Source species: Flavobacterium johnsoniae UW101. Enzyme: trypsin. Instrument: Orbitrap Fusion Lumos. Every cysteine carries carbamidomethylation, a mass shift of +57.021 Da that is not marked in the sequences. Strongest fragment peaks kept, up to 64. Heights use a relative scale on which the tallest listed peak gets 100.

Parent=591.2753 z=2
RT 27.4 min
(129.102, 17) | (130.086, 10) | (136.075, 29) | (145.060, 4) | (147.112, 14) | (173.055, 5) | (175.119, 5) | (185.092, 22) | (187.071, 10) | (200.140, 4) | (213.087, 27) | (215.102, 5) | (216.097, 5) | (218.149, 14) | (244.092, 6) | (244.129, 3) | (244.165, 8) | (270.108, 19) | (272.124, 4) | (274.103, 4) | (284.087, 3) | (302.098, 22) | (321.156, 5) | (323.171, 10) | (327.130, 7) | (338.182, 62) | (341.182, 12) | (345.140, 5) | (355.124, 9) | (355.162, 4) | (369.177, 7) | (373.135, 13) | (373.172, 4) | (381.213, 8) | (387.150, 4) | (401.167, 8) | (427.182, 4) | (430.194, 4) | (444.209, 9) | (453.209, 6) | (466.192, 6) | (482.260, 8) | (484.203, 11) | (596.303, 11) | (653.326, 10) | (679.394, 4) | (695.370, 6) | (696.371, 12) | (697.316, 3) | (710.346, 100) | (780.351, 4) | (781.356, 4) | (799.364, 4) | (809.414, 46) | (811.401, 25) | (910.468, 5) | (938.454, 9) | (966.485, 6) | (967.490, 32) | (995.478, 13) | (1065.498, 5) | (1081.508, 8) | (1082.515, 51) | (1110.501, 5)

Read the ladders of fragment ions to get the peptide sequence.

The precursor appears at m/z 591.2753 with charge 2+; its neutral mass is 1180.536 Da.

y series, read from the C-terminus, starting from water plus a proton (19.018):
y1 175.119: +156.101 = R
y2 338.182: +163.063 = Y
y3 453.209: +115.027 = D
y5 653.326: +200.117 = possibly L/I + S, or T + V
y6 710.346: +57.020 = G
y7 809.414: +99.068 = V
y8 938.454: +129.040 = E
y9 995.478: +57.024 = G
y10 1110.501: +115.023 = tentatively D
Last y ion to MH+: 71.04 = A

From the N-terminus, the b series, with one proton (1.007) as its origin:
b ion 187.071: +186.064 = possibly W, or A + D, or E + G
b ion 244.092: +57.021 = G
b ion 373.135: +129.043 = E

These singly charged ions give only part of the sequence: A[115.023]GEVG[200.117]DYR.

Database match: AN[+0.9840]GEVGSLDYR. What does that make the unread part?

N[+0.9840] accounts for the 115.023 gap (calc. 115.027).
SL accounts for the 200.117 gap (calc. 200.116).
Peptide mass: 1180.536 Da (calculated).

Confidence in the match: near certain, 99%
Fragment matches:
136.08: imm Y
145.06: int(GS)
173.06: int(N[+0.9840]G)
175.12: y(1)
187.07: b(2)
216.10: a(3)
244.09: b(3)
244.13: int(VGS)
284.09: int(N[+0.9840]GE-H2O)
302.10: int(N[+0.9840]GE)
321.16: y(2)-NH3
338.18: y(2)
345.14: a(4)
355.12: b(4)-H2O
373.14: b(4)
373.17: int(EVGS)
401.17: int(N[+0.9840]GEV)
453.21: y(3)
653.33: y(5)
710.35: y(6)
809.41: y(7)
938.45: y(8)
995.48: y(9)
1110.50: y(10)